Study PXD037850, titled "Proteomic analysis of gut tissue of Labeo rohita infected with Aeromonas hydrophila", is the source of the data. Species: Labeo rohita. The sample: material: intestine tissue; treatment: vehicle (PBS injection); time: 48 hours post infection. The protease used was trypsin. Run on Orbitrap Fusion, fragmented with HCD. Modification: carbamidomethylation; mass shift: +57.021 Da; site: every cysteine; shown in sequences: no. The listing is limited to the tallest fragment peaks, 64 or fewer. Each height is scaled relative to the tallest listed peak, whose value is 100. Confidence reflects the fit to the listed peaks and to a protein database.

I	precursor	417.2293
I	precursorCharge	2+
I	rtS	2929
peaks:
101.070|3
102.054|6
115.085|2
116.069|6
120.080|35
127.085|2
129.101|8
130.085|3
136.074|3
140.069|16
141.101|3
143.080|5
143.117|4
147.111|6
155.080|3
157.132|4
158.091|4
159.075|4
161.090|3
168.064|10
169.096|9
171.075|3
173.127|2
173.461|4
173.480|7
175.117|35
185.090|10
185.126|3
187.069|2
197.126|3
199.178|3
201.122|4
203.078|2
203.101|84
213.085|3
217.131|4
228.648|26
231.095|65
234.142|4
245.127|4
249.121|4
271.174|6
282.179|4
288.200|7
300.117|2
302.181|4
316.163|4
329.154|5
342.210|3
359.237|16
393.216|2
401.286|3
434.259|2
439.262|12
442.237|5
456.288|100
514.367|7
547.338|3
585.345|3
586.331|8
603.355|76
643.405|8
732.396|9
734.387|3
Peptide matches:
1. TEFPAIR: 0.99
Mods: none
Theoretical neutral mass: 832.4443 Da
Precursor error: -0.3 ppm
Intensity explained: 76%
Cleavages seen: 6 of 6
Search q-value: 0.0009
Precursor neutral mass: 832.444 Da
Residues the ladder does not order: none
Fragment assignments: 102.054 Imm-E; 120.080 Imm-F; 141.101 internal PA-CO; 157.132 internal AI-CO; 158.091 y1-NH3; 169.096 internal PA; 175.117 y1; 185.126 internal AI; 203.101 a2; 213.085 b2-H2O; 217.131 internal FP-CO; 228.648 y4++; 231.095 b2; 245.127 internal FP; 271.174 y2-NH3; 282.179 internal PAI; 288.200 y2; 302.181 y5++; 316.163 internal FPA; 342.210 y3-NH3; 359.237 y3; 439.262 y4-NH3; 456.288 y4; 586.331 y5-NH3; 603.355 y5; 732.396 y6